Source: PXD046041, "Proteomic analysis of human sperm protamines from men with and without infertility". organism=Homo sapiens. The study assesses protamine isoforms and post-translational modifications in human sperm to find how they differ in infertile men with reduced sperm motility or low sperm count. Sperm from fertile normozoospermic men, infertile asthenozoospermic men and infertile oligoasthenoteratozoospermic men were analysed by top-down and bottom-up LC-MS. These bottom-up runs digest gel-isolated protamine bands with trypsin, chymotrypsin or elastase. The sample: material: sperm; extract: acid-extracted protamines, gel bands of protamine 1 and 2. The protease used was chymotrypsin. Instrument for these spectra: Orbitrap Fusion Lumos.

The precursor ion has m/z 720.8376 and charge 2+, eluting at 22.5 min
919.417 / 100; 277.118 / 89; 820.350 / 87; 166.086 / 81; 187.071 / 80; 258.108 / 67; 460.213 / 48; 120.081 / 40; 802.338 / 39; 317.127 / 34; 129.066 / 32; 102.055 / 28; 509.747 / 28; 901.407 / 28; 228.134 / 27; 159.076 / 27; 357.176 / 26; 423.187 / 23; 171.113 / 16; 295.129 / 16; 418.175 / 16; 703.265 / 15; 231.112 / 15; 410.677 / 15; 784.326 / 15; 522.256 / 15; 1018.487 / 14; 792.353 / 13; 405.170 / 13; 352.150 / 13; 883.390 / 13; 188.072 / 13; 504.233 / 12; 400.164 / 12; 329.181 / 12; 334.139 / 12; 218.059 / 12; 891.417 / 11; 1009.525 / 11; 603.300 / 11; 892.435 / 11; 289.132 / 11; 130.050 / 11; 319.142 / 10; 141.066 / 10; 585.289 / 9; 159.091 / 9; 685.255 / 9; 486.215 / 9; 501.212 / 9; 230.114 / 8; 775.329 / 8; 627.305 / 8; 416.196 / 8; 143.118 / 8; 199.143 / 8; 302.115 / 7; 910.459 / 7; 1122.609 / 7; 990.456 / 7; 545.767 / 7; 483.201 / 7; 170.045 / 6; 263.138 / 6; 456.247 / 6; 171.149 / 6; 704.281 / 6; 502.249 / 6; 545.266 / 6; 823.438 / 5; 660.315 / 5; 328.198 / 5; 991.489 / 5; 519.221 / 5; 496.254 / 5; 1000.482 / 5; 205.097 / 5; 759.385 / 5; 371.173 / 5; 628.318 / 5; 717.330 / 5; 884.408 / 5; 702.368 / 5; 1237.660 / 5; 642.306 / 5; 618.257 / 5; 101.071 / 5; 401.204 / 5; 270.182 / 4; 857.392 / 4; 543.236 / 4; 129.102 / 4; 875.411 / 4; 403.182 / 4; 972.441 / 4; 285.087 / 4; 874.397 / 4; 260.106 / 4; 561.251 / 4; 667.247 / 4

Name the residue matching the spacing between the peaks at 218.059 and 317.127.
The step is 99.068; valine (V) has residue mass 99.068 and matches it.

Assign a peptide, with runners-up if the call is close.
C(cam)GVTTSDVVVAGEF - near certain, 99%

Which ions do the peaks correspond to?
int(AG-CO) 101.071; imm E 102.055; imm F 120.081; int(AG) 129.066; int(VA-CO) 143.118; int(GE-CO) 159.076; y1 166.086; int(VA) 171.113; int(VV-CO) 171.149; int(GE) 187.071; int(VV) 199.143; b2 218.059; int(VAG) 228.134; int(AGE) 258.108; int(VVA) 270.182; y2-H2O 277.118; a3 289.132; y2 295.129; b3 317.127; y3-H2O 334.139; y3 352.150; int(VAGE) 357.176; b4-H2O 400.164; int(SDVV) 401.204; int(TSDV) 403.182; b4 418.175; y4 423.187; b5-H2O 501.212; b5 519.221; y5 522.256; b7-H2O 703.265; a8 792.353; b8-H2O 802.338; b8 820.350; b9-H2O 901.407; b9 919.417; b10-H2O 1000.482; b10 1018.487

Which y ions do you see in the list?
y1, y2, y3, y4 and y5.